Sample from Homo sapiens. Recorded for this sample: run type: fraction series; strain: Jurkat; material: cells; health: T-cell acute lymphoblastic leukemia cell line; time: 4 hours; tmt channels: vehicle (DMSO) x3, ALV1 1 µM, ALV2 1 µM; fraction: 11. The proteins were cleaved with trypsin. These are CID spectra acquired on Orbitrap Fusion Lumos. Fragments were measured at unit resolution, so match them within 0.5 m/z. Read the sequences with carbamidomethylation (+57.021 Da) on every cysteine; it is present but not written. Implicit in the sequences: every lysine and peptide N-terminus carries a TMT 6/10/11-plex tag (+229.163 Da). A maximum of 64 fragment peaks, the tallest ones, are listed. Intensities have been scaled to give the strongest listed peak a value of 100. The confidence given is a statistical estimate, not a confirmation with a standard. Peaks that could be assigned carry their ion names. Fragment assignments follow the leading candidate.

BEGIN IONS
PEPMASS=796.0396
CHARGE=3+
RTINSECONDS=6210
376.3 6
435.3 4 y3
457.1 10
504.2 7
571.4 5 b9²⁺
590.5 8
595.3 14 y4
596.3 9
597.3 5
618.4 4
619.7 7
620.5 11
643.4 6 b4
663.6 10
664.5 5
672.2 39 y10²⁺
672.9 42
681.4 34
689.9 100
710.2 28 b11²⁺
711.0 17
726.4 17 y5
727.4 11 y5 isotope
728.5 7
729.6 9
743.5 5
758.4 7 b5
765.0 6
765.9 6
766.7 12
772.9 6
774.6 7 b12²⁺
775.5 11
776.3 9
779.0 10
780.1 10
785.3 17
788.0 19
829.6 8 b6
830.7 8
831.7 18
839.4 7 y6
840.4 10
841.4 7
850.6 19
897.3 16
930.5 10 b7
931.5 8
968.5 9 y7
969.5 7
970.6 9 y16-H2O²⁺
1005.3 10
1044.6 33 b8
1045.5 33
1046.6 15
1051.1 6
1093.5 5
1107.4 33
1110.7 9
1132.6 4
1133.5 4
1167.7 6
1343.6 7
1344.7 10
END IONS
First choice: AQDVDATNPNYEIMCM[Oxidation]IR (very strong)
Mods: oxidation on M16
Theoretical neutral mass: 2385.0966 Da
Error: +0.2 ppm
Cleavages seen: 11 of 17
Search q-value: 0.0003
From protein: Kinesin-like protein KIF2A (KIF2A, O00139)
Location: 185-202